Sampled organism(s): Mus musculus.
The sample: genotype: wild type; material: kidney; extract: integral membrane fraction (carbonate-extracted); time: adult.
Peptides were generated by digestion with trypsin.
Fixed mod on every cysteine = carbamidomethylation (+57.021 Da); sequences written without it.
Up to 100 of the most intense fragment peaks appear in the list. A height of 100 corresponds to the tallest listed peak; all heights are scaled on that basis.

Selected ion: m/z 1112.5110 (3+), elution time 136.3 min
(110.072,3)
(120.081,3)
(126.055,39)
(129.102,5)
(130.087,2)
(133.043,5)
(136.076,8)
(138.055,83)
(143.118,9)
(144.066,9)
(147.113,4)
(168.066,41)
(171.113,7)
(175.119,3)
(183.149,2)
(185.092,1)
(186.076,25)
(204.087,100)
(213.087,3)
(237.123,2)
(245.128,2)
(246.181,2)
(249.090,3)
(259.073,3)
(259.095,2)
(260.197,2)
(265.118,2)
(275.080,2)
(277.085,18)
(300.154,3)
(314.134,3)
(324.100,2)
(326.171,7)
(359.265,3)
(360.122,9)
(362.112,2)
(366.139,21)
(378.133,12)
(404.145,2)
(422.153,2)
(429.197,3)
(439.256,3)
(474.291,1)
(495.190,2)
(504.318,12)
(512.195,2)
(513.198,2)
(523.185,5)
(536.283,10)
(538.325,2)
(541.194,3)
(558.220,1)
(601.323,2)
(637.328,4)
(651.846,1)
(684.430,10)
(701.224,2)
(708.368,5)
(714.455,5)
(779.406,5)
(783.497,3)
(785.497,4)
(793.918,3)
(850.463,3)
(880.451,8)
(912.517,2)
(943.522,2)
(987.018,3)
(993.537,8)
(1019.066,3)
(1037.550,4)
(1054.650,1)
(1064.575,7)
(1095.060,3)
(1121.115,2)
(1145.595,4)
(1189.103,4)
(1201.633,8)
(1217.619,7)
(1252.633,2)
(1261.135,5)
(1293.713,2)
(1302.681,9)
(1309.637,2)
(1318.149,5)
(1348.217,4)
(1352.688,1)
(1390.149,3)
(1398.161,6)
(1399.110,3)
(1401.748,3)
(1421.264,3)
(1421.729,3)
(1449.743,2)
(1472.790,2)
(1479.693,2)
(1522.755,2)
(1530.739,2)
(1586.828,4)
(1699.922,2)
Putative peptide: M[Oxidation]ETYCNSGSTDTSSVINAVTHALTAATPYTR
Confidence: 99%
Runners-up: nothing close
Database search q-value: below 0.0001 | Protein: D-beta-hydroxybutyrate dehydrogenase, mitochondrial (Bdh1, Q80XN0) | Order not shown by the fragments: M1-E2, S14-V15, P28-T30
Peak annotations: 110.07 = imm(H), 133.04 = imm(C(cam)), 136.08 = imm(Y), 175.12 = y1, 213.09 = b2-CH4SO, 249.09 = a2, 259.07 = b2-H2O, 277.09 = b2, 314.13 = b3-CH4SO, 360.12 = b3-H2O, 362.11 = CNS internal, 378.13 = b3, 513.20 = a4, 523.19 = b4-H2O, 536.28 = y4, 541.19 = b4, 601.32 = y11 2+, 637.33 = y5, 651.85 = y12 2+, 701.22 = b5, 708.37 = y6, 779.41 = y7, 793.92 = y15 2+, 850.46 = y16 2+, 880.45 = y8, 943.52 = y18 2+, 987.02 = y19 2+, 993.54 = y9, 1037.55 = y20 2+, 1064.58 = y10, 1095.06 = y21 2+, 1145.60 = y22 2+, 1189.10 = y23 2+, 1201.63 = y11, 1217.62 = y24 2+, 1252.63 = y25-NH3 2+, 1261.14 = y25 2+, 1302.68 = y12, 1309.64 = y26-NH3 2+, 1318.15 = y26 2+, 1398.16 = y27 2+, 1401.75 = y13, 1472.79 = y14, 1479.69 = y28 2+, 1586.83 = y15, 1699.92 = y16